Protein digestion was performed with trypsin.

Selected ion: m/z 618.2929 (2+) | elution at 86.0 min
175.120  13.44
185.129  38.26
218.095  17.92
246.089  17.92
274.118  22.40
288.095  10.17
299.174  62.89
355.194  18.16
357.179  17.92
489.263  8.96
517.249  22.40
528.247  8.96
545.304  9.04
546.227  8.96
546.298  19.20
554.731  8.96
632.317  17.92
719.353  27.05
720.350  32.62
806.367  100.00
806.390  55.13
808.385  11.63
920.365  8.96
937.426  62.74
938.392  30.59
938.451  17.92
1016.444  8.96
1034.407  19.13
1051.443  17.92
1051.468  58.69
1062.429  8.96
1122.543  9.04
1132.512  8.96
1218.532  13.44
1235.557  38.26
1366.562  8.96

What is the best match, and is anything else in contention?
  LANMSSSNNAAR (confidence 99%)

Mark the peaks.
175.120: y1, 185.129: b2, 299.174: b3, 517.249: b5, 632.317: y6, 719.353: y7, 806.390: y8, 937.426: y9, 1051.468: y10

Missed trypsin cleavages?
It has none.